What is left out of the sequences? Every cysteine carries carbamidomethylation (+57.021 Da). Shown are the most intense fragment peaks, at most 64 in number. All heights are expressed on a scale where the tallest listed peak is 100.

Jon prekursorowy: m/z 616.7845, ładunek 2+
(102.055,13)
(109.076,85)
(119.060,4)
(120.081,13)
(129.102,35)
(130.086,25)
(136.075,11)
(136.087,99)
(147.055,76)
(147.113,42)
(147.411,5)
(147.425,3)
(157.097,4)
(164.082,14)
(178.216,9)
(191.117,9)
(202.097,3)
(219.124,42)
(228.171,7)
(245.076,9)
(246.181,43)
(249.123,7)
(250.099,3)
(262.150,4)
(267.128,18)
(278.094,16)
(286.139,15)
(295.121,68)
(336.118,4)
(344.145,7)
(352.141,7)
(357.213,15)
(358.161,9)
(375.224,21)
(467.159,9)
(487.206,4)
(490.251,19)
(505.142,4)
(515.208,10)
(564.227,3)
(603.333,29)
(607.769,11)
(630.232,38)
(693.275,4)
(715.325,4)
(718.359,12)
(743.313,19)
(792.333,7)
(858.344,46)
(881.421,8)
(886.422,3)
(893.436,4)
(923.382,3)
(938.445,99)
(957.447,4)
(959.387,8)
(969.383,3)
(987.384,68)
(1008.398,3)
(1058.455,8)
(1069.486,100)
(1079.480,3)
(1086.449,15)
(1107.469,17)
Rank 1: (+26)-HMGYDIDEVK
Estimated confidence: moderate, 75%
Alternative assignments: another sequence or form, very weak, 25%
Precursor neutral mass: 1231.554 Da
Assigned peaks: y9 1069.486, y8 938.445, a1 136.087, b2 295.121, b8 987.384, b7 858.344, y2 246.181, y1 147.113, b5 630.232, y1-H2O 129.102, y5 603.333, y1-NH3 130.086, y3 375.224, y4 490.251, b6 743.313, a2 267.128, y3-H2O 357.213, b9 1086.449, b1 164.082, immonium E 102.055, y6 718.359, immonium Y 136.075, parent-H2O++ 607.769, b4 515.208, internal IDE 358.161, internal MGYD 467.159, internal DE 245.076, y7 881.421, a8 959.387, a9 1058.455, y2-H2O 228.171, internal DID 344.145, b3 352.141, a6 715.325, internal GYD 336.118, a4 487.206, b8-H2O 969.383

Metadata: Sample conditions: run type: standard; material: synthetic tryptic peptide pool. Spectra were acquired by HCD fragmentation; the instrument was Orbitrap Fusion ETD. The sample consists of synthetic peptides.